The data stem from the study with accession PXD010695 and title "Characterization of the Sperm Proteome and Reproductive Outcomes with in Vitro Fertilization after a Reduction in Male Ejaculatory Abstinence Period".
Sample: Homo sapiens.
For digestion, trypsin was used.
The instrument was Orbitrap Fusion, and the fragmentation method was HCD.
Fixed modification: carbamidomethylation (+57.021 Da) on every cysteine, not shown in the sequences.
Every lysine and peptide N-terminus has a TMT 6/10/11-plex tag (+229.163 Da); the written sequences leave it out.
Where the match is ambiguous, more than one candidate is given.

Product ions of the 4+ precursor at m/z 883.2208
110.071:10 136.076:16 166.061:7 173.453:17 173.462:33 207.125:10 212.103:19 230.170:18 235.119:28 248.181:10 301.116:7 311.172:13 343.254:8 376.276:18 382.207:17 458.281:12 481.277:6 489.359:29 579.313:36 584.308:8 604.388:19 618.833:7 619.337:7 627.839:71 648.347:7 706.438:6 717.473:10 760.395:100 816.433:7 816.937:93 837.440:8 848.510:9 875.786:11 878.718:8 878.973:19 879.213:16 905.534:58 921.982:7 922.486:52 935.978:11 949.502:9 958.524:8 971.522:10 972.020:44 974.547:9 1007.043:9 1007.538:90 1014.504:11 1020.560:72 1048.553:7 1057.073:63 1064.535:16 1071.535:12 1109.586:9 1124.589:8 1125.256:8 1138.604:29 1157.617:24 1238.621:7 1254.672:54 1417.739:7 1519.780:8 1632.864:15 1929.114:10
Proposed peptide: IDCVSKNEDIPNVAVYPHN(+0.98)GMIDLK
Chance of being right: 99%
Competing matches: none in contention
Elemental formula: C147[13C]12H256N35[15N]3O47S2 | Precursor error: -0.7 ppm | Share of listed intensity explained: 83% | Cleavages seen: 18 of 24 | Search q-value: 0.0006 | Source protein: Sodium/potassium-transporting ATPase subunit beta-3 (ATP1B3, P54709)
Peak identities: 110.071: imm H, 136.076: imm Y, 207.125: internal-PH-CO, 212.103: internal-PN, 230.170: tag ion, 235.119: internal-PH, 311.172: internal-PNV, 343.254: b(1), 376.276: y(1), 382.207: internal-PNVA, 458.281: b(2), 481.277: internal-PNVAV, 489.359: y(2), 579.313: y(8)²⁺, 604.388: y(3), 618.833: y(9)-H2O²⁺, 619.337: y(9)-H2O²⁺+i, 627.839: y(9)²⁺, 717.473: y(4), 760.395: b(9)²⁺, 816.937: b(10)²⁺, 837.440: b(18)³⁺, 848.510: y(5), 875.786: b(19)³⁺, 878.718: prec-H2O⁴⁺, 878.973: prec-NH3⁴⁺, 905.534: y(6), 922.486: b(12)²⁺, 949.502: y(15)²⁺, 971.522: y(22)³⁺, 972.020: b(13)²⁺, 1007.538: b(14)²⁺, 1014.504: b(23)³⁺, 1020.560: y(7), 1048.553: b(15)-NH3²⁺, 1057.073: b(15)²⁺, 1138.604: b(16)²⁺, 1157.617: y(8), 1254.672: y(9), 1417.739: y(10), 1519.780: b(9), 1632.864: b(10)